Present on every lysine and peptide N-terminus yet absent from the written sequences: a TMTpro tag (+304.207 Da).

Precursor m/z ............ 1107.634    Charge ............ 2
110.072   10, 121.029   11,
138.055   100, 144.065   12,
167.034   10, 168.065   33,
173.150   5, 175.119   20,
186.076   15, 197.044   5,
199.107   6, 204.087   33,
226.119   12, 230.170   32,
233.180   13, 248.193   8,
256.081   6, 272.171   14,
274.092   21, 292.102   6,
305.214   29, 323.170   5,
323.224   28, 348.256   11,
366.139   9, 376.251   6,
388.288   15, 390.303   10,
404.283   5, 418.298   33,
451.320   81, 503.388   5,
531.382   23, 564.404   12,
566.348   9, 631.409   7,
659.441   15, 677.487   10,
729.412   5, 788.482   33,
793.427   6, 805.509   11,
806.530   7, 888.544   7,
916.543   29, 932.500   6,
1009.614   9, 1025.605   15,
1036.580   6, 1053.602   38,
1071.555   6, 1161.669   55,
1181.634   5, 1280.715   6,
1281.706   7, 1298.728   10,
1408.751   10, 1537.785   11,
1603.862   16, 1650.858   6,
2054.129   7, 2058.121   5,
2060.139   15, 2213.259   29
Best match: LIQEQHPEEELIK
Confidence: very strong
Lower-ranked matches: n/a
Formula: C87[13C]14H166N20[15N]4O30
Explained intensity: 45%
Backbone bonds with an ion: 10 of 12
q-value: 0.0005
Source protein: Spectrin alpha chain, non-erythrocytic 1 (SPTAN1, Q13813)
Residues: 215-227
Organism: Homo sapiens
Measured neutral mass: 2213.253 Da
Interpreted peaks: immonium H = 110.072 | cleaved tag = 305.214 | a1+ = 390.303 | b1+ = 418.298 | y1+ = 451.320 | a2+ = 503.388 | b2+ = 531.382 | y2+ = 564.404 | b3+ = 659.441 | y3+ = 677.487 | b4+ = 788.482 | y4+ = 806.530 | a5+ = 888.544 | b5+ = 916.543 | a6+ = 1025.605 | b6-NH3+ = 1036.580 | b6+ = 1053.602 | y7+ = 1161.669 | y8-H2O+ = 1280.715 | y8-NH3+ = 1281.706 | y8+ = 1298.728 | b9+ = 1408.751 | b10+ = 1537.785 | b11+ = 1650.858

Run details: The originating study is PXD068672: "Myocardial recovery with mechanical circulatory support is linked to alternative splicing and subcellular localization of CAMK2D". The sample was prepared from Homo sapiens. Conditions of this sample: material: left ventricular myocardium. The protein sample was treated with trypsin for digestion. Instrument: Q Exactive HF-X. Fragment m/z values are singly charged equivalents where a charge could be assigned, and as recorded otherwise.